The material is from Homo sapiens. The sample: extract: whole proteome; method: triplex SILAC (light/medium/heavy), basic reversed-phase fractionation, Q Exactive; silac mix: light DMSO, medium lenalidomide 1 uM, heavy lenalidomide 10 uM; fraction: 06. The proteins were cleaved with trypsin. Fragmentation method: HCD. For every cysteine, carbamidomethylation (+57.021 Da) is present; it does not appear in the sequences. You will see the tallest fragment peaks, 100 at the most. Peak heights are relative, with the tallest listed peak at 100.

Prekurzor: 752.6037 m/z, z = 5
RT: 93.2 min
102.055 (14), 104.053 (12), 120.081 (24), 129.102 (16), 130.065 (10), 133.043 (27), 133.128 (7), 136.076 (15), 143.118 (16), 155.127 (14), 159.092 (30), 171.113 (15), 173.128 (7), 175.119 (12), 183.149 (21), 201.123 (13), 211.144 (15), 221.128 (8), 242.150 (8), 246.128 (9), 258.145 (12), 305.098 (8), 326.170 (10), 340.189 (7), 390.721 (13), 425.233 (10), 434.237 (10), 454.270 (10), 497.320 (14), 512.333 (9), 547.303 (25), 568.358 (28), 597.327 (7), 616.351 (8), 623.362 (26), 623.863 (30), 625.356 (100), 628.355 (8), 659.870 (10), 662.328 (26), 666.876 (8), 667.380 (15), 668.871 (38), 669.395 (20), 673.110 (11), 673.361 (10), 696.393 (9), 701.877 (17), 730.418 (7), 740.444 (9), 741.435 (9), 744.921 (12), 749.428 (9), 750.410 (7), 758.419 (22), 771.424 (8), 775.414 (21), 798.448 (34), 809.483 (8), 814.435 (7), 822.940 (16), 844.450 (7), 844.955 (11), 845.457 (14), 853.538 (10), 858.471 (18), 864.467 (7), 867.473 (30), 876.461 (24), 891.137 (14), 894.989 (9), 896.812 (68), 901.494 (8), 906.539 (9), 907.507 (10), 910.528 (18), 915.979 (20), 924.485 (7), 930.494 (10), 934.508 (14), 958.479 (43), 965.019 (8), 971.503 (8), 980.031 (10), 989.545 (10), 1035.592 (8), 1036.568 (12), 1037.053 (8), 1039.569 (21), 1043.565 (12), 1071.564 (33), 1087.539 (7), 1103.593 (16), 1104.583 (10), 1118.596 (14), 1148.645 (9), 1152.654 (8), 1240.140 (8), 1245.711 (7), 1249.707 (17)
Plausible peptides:
1. RLNLATECLPLDKYLQWEIGNKNLTLDQMIR [secure]
Modifications: only the fixed ones
Elemental formula: C166H272N46O49S2
Monoisotopic mass: 3757.9648 Da
Share of listed intensity explained: 44%
Taxon: Homo sapiens
Order not fixed by the main ion series: R1-L4, T6-E7, L11-Y14, L15-Q16, Q28-I30
Marked peaks: 175.119 (y1+), 547.303 (y4+), 662.328 (y5+), 775.414 (y6+), 876.461 (y7+), 989.545 (y8+), 1103.593 (y9+), 616.351 (y10++), 673.361 (y11++), 701.877 (y12++), 758.419 (y13++), 822.940 (y14++), 915.979 (y15++), 864.467 (y21+++), 896.812 (y22+++), 934.508 (y23+++), 497.320 (b4+), 568.358 (b5+), 798.448 (b7+), 958.479 (b8+), 1071.564 (b9+), 844.450 (b14++), 965.019 (b16++), 814.435 (y14-NH3++), 971.503 (y16-NH3++), 390.721 (b7-H2O++), 1043.565 (a9+), 326.170 (PLD internal), 454.270 (PLDK internal), 730.418 (PLDKYL internal), 102.055 (Imm-E), 104.053 (Imm-M), 133.043 (Imm-C(cam)), 136.076 (Imm-Y), 159.092 (Imm-W), 844.955 (b14++ isotope), 845.457 (b14++ 2nd isotope)